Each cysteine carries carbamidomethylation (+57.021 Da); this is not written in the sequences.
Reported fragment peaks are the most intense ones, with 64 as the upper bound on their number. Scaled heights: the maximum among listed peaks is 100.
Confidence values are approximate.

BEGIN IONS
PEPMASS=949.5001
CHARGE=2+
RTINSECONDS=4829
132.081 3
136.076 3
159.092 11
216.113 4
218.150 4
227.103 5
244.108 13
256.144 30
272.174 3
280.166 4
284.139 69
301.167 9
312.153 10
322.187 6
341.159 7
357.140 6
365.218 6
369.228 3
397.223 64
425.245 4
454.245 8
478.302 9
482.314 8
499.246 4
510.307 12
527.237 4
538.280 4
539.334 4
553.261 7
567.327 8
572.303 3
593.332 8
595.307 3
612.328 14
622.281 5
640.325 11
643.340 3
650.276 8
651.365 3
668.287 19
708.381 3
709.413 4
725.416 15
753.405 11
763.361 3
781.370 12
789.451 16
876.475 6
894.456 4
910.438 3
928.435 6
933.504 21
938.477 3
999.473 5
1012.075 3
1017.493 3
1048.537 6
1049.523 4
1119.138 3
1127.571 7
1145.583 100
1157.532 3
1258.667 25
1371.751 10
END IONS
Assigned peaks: 159.092: immonium W, 216.113: a(2), 218.150: y(2), 244.108: b(2), 256.144: int WP-CO, 284.139: int WP, 312.153: int PVD, 341.159: b(3), 357.140: int PDGS, 365.218: y(3), 397.223: int PWL, 478.302: y(4), 499.246: a(4), 510.307: int PWLL, 527.237: b(4), 553.261: int PDGSPV, 572.303: int PVDIF, 593.332: y(5), 612.328: a(5), 640.325: b(5), 643.340: int PVDIFA, 725.416: a(6), 753.405: b(6), 789.451: y(7), 876.475: y(8), 933.504: y(9), 1048.537: y(10), 1127.571: y(11)-H2O, 1145.583: y(11), 1258.667: y(12), 1371.751: y(13)
Top hit: GWPWLLPDGSPVDIFAK (99%)
Mods: none; Formula: C93H132N20O23; Monoisotopic mass: 1896.9774 Da; Mass error: +4.3 ppm; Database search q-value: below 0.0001; Protein's organism: Homo sapiens; Neutral mass: 1896.986 Da; Order not fixed by the main ion series: G1-W2, P11-V12, A16-K17

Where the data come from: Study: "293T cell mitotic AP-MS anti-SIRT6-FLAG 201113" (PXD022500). Organism: Homo sapiens. The sample: strain: HEK293T; material: cells; treatment: paclitaxel (mitotic arrest); time: mitosis; medium: DMEM with 10% fetal bovine serum; extract: anti-FLAG immunoprecipitation, in-gel digest. The sample was digested using trypsin. The fragmentation method was HCD, and the measurements were made on Q Exactive HF.